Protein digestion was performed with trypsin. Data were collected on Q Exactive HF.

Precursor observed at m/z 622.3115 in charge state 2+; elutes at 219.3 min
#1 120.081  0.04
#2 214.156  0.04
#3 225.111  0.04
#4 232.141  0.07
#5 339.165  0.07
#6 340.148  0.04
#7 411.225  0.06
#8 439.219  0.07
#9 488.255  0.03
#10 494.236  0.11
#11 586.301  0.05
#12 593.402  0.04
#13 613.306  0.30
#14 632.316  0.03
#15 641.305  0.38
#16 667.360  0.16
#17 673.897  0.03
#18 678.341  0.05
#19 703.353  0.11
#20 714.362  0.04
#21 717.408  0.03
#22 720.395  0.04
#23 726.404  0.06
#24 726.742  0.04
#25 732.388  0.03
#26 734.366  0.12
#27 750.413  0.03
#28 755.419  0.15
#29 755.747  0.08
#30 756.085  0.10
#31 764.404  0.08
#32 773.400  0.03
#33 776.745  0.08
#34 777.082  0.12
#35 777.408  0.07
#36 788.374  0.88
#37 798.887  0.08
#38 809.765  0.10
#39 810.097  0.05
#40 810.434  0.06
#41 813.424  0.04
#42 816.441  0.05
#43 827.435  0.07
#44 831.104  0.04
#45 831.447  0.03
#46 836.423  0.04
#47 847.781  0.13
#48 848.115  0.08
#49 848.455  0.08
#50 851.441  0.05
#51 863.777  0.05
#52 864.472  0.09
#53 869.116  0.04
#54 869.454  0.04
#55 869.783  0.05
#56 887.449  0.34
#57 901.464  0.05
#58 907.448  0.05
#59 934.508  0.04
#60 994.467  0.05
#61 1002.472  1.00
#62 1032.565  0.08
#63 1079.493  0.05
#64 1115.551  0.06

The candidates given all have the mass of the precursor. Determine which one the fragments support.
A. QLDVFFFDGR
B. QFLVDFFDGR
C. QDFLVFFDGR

A; QLDVFFFDGR.

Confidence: confident
Annotated peaks: y8 (1002.47) | y6 (788.37) | y5 (641.31) | y7 (887.45) | parent-H2O^2 (613.31) | y4 (494.24) | y2 (232.14) | b4-NH3 (439.22) | b3-H2O (339.17) | y9 (1115.55) | b8-H2O (994.47) | b3-NH3 (340.15) | a2 (214.16) | imm F (120.08)